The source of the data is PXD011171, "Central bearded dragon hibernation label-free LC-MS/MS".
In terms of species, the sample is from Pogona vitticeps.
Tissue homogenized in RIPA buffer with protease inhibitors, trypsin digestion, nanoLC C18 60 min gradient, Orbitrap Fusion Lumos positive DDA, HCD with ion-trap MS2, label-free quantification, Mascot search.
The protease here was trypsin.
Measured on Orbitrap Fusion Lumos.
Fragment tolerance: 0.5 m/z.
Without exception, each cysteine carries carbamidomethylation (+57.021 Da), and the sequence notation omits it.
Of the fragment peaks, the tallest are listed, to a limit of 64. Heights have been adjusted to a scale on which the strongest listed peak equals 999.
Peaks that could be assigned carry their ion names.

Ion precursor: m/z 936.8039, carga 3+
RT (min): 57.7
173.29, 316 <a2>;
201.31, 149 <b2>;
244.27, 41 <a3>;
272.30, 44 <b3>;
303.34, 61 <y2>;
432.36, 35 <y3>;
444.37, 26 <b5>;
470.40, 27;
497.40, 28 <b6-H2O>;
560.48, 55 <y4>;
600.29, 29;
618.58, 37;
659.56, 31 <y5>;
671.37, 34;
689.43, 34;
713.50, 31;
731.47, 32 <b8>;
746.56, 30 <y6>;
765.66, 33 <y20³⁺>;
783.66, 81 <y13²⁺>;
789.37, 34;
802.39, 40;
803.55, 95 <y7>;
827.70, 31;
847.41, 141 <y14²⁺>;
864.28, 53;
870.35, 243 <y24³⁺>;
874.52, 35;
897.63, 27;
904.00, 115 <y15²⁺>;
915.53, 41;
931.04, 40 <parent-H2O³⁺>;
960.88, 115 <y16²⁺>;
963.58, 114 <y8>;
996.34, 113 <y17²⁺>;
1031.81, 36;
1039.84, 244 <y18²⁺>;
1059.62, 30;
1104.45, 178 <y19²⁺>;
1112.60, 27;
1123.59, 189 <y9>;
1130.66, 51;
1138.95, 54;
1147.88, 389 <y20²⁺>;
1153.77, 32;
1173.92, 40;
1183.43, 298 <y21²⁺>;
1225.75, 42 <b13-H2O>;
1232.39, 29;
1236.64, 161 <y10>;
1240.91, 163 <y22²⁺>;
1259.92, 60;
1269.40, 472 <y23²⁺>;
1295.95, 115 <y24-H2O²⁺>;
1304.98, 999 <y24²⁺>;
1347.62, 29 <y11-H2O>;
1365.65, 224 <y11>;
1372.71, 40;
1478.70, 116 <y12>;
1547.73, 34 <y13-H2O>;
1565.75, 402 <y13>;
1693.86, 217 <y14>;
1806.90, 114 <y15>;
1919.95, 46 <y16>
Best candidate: TVAGDASESALLKSIELCCGSVKEQR
Probability: 0.99
Molecular formula: C115H198N34O43S2
Calculated monoisotopic mass: 2807.3793 Da
Bonds covered: 23 of 25
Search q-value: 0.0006
Protein: Sodium/potassium-transporting ATPase subunit alpha (ATP1A1, A0ABM5FQV5)
Protein positions: 445-470